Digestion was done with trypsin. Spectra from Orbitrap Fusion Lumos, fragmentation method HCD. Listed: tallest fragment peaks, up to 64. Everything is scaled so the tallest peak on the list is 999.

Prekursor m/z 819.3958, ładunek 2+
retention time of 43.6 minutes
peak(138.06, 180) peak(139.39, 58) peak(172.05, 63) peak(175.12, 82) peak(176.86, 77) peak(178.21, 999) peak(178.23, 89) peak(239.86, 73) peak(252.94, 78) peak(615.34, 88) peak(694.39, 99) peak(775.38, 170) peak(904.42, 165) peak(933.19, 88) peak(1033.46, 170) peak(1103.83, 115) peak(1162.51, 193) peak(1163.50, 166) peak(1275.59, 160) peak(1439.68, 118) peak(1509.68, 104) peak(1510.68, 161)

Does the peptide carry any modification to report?
Yes, list carbamidomethylation on C8.

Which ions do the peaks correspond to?
175.12: y1+ +R | 615.34: y5+ | 775.38: y6+ +C[+57.0215] | 904.42: y7+ +E | 1033.46: y8+ +E | 1162.51: y9+ +E | 1275.59: y10+ +L | 1509.68: y12+ +AY | 1510.68: y12+ M+1

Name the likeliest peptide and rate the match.
* KAYLEEEC[+57.0215]PETLR (99%)

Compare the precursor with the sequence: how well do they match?
Error in ppm: +0.2 (calculated m/z 819.3956).

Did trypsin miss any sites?
1 skipped, after K1.

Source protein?
Zinc-alpha-2-glycoprotein (AZGP1, F6YWS9), residues 179 to 191 (shared; other genes: 1).

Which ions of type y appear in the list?
y1, y5, y6, y7, y8, y9, y10 and y12.